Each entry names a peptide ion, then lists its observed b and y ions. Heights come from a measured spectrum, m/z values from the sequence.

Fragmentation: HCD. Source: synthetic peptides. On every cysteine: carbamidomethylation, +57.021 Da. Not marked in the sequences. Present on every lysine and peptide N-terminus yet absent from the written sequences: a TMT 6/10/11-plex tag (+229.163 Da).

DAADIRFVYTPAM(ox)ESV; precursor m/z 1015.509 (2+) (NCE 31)
205.118 : 4 "y2"
345.197 : 22 "b1"
416.234 : 7 "b2"
481.196 : 4 "y4"
487.271 : 7 "b3"
602.298 : 100 "b4"
640.845 : 7 "b9^2+"
649.286 : 22 "y6"
691.369 : 15 "b10^2+"
715.382 : 4 "b5"
750.334 : 4 "y7"
775.414 : 22 "b12^2+"
848.932 : 19 "b13^2+"
871.484 : 4 "b6"
913.453 : 26 "b14^2+"
956.969 : 19 "b15^2+"
1117.620 : 7 "b8"
1280.684 : 7 "b9"
1381.731 : 15 "b10"
1428.719 : 15 "y12"

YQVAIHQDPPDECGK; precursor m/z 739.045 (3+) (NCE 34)
297.168 : 1 "y3^2+"
376.276 : 9 "y1"
393.234 : 13 "b1"
433.297 : 18 "y2"
467.729 : 11 "y6^2+"
471.274 : 4 "b6^2+"
516.255 : 23 "y7^2+"
521.292 : 43 "b2"
535.303 : 3 "b7^2+"
592.817 : 8 "b8^2+"
593.328 : 22 "y3"
620.361 : 49 "b3"
691.398 : 100 "b4"
722.370 : 20 "y4"
804.482 : 51 "b5"
837.397 : 17 "y5"
934.450 : 31 "y6"
941.541 : 4 "b6"
1031.503 : 37 "y7"
1146.530 : 2 "y8"
1184.626 : 5 "b8"

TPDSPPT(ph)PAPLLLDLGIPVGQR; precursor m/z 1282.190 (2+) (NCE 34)
175.119 : 8 "y1"
331.218 : 51 "b1"
360.199 : 7 "y3"
543.298 : 100 "b3"
556.320 : 39 "y5"
630.330 : 53 "b4"
726.426 : 10 "y7"
727.382 : 8 "b5"
839.510 : 61 "y8"
954.537 : 10 "y9"
967.529 : 15 "y18^2+"
1067.621 : 8 "y10"
1117.085 : 6 "y21^2+"
1173.539 : 5 "b9"
1180.705 : 5 "y11"
1390.842 : 23 "y13"
1558.932 : 68 "y15"
1934.051 : 3 "y18"

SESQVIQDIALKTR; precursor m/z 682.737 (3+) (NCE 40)
175.119 : 22 "y1"
276.167 : 7 "y2"
317.202 : 11 "b1"
373.758 : 4 "y4^2+"
409.276 : 8 "y5^2+"
446.245 : 24 "b2"
465.819 : 78 "y6^2+"
523.332 : 5 "y7^2+"
533.277 : 22 "b3"
587.361 : 6 "y8^2+"
633.424 : 4 "y3"
643.903 : 8 "y9^2+"
661.335 : 100 "b4"
693.438 : 4 "y10^2+"
746.509 : 10 "y4"
760.404 : 77 "b5"
800.983 : 6 "y12^2+"
817.546 : 24 "y5"
865.504 : 4 "y13^2+"
873.488 : 24 "b6"
886.022 : 2 "b12^2+"
930.630 : 23 "y6"
936.546 : 10 "b13^2+"
1001.547 : 6 "b7"
1045.657 : 22 "y7"
1116.573 : 30 "b8"
1173.715 : 28 "y8"
1229.657 : 4 "b9"
1286.799 : 18 "y9"
1300.695 : 3 "b10"
1385.868 : 6 "y10"
1413.779 : 1 "b11"
1513.926 : 1 "y11"
1600.958 : 1 "y12"

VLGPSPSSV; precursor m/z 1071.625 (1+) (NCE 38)
205.118 : 4 "y2"
292.150 : 3 "y3"
329.239 : 100 "b1"
389.203 : 36 "y4"
442.323 : 53 "b2"
476.235 : 3 "y5"
499.344 : 41 "b3"
573.288 : 5 "y6"
596.397 : 3 "b4"
630.309 : 4 "y7"
683.429 : 16 "b5"
743.393 : 3 "y8"
867.514 : 3 "b7"
954.546 : 2 "b8"